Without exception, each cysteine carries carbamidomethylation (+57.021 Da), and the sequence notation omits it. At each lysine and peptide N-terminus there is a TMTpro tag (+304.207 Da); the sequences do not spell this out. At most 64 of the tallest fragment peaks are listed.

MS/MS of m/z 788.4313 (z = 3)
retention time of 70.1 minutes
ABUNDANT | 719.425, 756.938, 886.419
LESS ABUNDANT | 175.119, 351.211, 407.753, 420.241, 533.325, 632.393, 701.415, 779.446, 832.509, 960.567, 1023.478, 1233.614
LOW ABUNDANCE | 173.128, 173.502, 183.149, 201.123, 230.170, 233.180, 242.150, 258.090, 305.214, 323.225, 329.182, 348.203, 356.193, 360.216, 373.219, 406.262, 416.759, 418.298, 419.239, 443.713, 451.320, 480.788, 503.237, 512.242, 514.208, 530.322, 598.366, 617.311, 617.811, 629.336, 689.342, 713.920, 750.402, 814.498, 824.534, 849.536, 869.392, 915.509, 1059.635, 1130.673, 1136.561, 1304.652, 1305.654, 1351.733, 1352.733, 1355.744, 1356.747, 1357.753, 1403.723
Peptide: DIVSLQVAPLHPCQQPTR (firm, 99%)
Modified residues: only the fixed ones
Error: -1.3 ppm
Matched intensity: 69%
Backbone bonds with an ion: 14 of 17
Protein match: F-box protein 41 (Fbxo41, A0A0G2K9A9)
Residues: 710-727
Taxon: Rattus norvegicus
Residues whose order the peaks leave open: P12-C13, P16-T17
Peak identities: 173.128 = internal SL-CO | 175.119 = y1 | 201.123 = internal SL | 242.150 = internal LQ | 258.090 = internal PC | 305.214 = intact tag | 329.182 = internal SLQ | 348.203 = internal PLH | 356.193 = y3-NH3 | 373.219 = y3 | 419.239 = internal APLH | 420.241 = b1 | 443.713 = y7^2+ | 503.237 = y8-H2O^2+ | 512.242 = y8^2+ | 514.208 = internal PCQQ | 533.325 = b2 | 617.311 = y10^2+ | 617.811 = y10^2+ isotope | 629.336 = y5 | 632.393 = b3 | 701.415 = b4-H2O | 719.425 = b4 | 779.446 = b12-NH3^2+ | 814.498 = b5-H2O | 832.509 = b5 | 869.392 = y7-NH3 | 886.419 = y7 | 960.567 = b6 | 1023.478 = y8 | 1059.635 = b7 | 1130.673 = b8 | 1136.561 = y9 | 1233.614 = y10 | 1304.652 = y11 | 1305.654 = y11 isotope | 1403.723 = y12

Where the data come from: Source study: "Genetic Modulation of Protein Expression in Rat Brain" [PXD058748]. The sample derives from Rattus norvegicus. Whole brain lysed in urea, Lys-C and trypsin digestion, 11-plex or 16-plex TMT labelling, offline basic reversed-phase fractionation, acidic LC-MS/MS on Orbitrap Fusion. Sample conditions: material: whole brain. The sample was digested using trypsin. The spectra come from Orbitrap Fusion, and fragmentation was by HCD.